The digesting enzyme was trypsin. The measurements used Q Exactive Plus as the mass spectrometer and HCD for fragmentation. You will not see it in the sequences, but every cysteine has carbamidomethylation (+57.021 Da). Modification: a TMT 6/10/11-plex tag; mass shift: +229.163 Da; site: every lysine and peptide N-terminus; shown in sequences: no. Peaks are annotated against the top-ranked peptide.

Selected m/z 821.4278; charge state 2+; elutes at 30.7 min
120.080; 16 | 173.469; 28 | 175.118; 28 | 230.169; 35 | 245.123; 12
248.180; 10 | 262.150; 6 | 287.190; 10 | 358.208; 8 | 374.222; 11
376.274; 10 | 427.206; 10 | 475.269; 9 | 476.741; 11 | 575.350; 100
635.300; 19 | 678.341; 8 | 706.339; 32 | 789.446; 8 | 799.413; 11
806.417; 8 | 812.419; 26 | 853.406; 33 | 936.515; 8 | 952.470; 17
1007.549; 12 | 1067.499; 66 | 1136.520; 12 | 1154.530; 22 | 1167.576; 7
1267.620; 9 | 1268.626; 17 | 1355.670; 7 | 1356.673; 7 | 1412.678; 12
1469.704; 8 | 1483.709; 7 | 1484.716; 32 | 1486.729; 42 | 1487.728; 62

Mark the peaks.
175.118 = y1 +R, 262.150 = y2 +S, 575.350 = y5 +SIL, 789.446 = y7 +VD, 936.515 = y8 +F, 1007.549 = y9 +A, 1167.576 = y10 +C, 1268.626 = y11 +T, 1355.670 = y12 +S, 287.190 = b1 +G, 374.222 = b2 +S, 475.269 = b3 +T, 635.300 = b4 +C, 706.339 = b5 +A, 853.406 = b6 +F, 952.470 = b7 +V, 1067.499 = b8 +D, 1154.530 = b9 +S, 1267.620 = b10 +I, 245.123 = y2-NH3, 358.208 = y3-NH3, 1136.520 = b9-H2O, 678.341 = a5, 812.419 = parent-H2O(2+), 120.080 = immonium F, 230.169 = tag ion, 1356.673 = y12 13C

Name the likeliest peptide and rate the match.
{"GSTCAFVDSILSR": "99%"}

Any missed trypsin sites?
No.